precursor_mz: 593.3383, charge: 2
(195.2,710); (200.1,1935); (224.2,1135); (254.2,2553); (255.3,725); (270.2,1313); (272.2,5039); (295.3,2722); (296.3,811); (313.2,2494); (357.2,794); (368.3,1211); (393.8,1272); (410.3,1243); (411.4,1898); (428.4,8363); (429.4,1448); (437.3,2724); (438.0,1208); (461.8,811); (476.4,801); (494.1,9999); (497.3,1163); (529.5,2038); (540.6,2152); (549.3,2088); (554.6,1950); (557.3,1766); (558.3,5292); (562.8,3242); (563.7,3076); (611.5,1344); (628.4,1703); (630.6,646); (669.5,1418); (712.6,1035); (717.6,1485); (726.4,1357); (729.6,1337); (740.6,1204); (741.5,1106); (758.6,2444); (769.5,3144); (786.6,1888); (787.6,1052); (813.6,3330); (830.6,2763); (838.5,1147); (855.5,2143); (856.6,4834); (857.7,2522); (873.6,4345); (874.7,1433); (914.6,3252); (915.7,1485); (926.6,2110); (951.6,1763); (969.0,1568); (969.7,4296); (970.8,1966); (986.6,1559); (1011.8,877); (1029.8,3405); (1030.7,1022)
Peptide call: AKLSGTAERPR
How sure: 0.99
Modifications: none | Calculated mass: 1184.6626 Da | Precursor mass error: -0.4 ppm | Explained intensity: 51% | Backbone bonds with an ion: 9 of 10 | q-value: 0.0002 | From protein: Large ribosomal subunit protein uL18 (rplR, P46899) | Protein positions: 20-30 | Organism: Bacillus subtilis | Order taken from the database: A1-K2
Assignments:
- 494.1: y9²⁺
- 428.4: y3
- 558.3: b6 or y10²⁺
- 272.2: y2
- 873.6: y8
- 914.6: b9
- 295.3: b3-H2O
- 254.2: y2-H2O
- 313.2: b3
- 758.6: b8
- 855.5: y8-H2O
- 200.1: b2
- 411.4: y3-NH3
- 786.6: y7
- 557.3: y4
- 628.4: y5
- 986.6: y9
- 915.7: b9 isotope
- 429.4: y3 isotope
- 874.7: y8 isotope
- 611.5: b7-H2O or y5-NH3
- 729.6: y6
- 393.8: y7²⁺
- 410.3: y3-H2O
- 740.6: b8-H2O
- 787.6: y7 isotope
- 1011.8: b10

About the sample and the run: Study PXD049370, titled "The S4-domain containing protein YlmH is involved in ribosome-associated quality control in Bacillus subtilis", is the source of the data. The analysed material came from Bacillus subtilis subsp. subtilis str. 168. Experimental condition: strain: 168; material: cells; medium: LB; extract: anti-FLAG affinity pull-down, in-gel tryptic digest. Proteolysis was carried out with trypsin. Source instrument: Q Exactive Plus. Low-resolution MS/MS; allow 0.5 m/z on fragment masses.